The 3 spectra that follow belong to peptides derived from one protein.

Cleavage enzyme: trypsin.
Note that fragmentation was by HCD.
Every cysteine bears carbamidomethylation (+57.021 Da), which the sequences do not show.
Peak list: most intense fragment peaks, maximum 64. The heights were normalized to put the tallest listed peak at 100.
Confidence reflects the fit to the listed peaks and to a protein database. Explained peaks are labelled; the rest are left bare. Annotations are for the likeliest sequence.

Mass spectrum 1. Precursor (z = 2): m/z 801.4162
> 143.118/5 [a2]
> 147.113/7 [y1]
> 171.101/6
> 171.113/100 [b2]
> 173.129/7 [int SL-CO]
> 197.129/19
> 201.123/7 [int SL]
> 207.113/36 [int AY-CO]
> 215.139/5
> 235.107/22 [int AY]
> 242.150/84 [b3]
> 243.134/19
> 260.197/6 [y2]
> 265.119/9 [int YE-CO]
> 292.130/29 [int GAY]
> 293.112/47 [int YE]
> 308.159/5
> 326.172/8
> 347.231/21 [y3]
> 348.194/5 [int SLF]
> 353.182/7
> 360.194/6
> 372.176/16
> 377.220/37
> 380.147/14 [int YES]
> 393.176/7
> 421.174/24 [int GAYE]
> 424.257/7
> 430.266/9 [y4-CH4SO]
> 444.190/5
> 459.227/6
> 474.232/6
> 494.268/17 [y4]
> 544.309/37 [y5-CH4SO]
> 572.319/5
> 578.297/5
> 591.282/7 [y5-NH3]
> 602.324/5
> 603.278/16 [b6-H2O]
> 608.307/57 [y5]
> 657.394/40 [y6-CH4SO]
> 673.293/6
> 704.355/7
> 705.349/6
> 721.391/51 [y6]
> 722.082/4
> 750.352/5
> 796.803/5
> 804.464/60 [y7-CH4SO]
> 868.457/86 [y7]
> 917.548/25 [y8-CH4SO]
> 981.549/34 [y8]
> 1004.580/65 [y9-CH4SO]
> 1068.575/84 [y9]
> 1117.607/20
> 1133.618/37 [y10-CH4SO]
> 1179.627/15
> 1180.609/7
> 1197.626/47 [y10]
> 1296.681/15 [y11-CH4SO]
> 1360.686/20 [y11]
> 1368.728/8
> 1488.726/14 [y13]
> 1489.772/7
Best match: IGAYESLFLNM(ox)SLK - almost certain

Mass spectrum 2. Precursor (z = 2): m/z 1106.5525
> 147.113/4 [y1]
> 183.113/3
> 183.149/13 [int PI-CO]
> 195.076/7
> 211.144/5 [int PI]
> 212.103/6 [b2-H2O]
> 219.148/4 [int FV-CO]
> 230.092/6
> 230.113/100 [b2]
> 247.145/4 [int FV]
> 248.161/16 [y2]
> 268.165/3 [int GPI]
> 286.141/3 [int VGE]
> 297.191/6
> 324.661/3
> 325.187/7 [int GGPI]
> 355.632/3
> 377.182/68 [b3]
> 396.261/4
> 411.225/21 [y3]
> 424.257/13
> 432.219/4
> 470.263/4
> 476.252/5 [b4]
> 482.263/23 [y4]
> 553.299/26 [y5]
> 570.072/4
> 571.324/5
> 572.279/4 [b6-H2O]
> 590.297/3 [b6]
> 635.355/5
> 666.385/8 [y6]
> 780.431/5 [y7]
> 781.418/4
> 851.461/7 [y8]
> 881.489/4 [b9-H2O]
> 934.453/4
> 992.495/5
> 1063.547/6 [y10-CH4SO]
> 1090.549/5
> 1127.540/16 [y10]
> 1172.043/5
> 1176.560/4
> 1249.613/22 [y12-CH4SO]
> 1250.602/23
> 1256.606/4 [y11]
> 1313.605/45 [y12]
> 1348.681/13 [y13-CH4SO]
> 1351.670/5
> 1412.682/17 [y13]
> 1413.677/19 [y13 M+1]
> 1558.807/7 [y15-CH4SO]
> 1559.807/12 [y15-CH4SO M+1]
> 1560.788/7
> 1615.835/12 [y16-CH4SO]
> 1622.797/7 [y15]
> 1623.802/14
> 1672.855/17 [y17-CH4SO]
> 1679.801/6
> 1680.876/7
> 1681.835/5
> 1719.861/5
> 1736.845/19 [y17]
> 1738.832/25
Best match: TQFVGGPIVGEM(ox)EANLAAYTK - almost certain

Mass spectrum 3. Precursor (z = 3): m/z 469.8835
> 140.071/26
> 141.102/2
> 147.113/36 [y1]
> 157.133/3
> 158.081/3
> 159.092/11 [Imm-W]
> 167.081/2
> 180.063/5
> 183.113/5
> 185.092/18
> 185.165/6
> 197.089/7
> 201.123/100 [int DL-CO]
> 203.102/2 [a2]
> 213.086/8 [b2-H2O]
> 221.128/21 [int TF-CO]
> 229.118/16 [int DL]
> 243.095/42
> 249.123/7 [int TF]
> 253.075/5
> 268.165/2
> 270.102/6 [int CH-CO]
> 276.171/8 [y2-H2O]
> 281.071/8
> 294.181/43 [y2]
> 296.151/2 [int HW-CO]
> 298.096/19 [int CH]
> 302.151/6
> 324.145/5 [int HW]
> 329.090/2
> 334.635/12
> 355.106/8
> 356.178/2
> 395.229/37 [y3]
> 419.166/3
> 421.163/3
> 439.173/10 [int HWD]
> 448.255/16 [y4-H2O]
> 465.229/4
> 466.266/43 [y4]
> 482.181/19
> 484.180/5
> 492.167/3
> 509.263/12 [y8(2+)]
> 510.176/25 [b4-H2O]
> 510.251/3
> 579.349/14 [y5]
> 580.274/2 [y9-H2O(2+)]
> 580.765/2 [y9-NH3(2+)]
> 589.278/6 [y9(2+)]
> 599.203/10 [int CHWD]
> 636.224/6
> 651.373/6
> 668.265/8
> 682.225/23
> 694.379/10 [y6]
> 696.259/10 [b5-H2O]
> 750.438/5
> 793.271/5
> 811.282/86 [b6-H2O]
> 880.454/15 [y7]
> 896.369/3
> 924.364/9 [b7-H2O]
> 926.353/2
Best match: ETCHWDLATFK - almost certain

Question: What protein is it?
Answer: Pyridoxal phosphate-dependent aminotransferase (B9G79_07925, A0A1Z3N7P2, Bdellovibrio bacteriovorus).

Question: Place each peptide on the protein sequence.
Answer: TQFVGGPIVGEMEANLAAYTK (33-53), ETCHWDLATFK (111-121), IGAYESLFLNMSLK (236-249).

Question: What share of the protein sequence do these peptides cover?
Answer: 12% (46 of 372 residues).